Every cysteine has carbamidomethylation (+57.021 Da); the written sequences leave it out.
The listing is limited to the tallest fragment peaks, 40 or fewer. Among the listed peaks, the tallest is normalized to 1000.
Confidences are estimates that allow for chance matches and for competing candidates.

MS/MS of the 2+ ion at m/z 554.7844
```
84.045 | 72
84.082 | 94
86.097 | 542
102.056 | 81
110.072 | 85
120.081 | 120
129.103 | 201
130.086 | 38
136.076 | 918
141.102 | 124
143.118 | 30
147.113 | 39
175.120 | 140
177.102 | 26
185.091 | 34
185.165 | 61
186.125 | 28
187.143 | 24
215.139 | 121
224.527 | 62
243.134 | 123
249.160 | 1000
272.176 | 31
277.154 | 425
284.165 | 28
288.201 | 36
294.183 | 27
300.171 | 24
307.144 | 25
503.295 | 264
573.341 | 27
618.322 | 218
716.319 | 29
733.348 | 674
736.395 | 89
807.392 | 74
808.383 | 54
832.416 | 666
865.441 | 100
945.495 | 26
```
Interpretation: YLVN[+0.9840]DSQLR (0.99)
Formula: C48H77N13O17 | Mass error: -1.6 ppm | Intensity explained: 74% | Bonds covered: 7 of 8 | Protein match: Mandelate racemase/muconate lactonizing enzyme C-terminal domain-containing protein (BJF96_g3014, A0A2J8F7A9) | Organism: Verticillium dahliae | Neutral mass: 1107.554 Da
Interpreted peaks: {"a2": 249.16, "Imm-Y": 136.08, "y6": 733.35, "y7": 832.42, "Imm-L/I": 86.10, "b2": 277.15, "y4": 503.30, "y5": 618.32, "y1": 175.12, "Imm-Q-NH3": 84.05, "y2": 288.20, "y6-NH3": 716.32, "y8": 945.50}

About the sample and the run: In terms of species, the sample is from Verticillium dahliae JR2. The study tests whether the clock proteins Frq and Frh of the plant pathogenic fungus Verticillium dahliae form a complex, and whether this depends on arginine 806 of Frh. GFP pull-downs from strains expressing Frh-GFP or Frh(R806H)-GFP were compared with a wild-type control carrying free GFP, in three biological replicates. Recorded for this sample: strain: JR2; material: mycelium; medium: simulated xylem medium; time: 2 days; extract: GFP pull-down eluate. Proteolysis: trypsin. Run on Q Exactive HF. Fragments with a clear isotope pattern were recalculated as singly charged ions.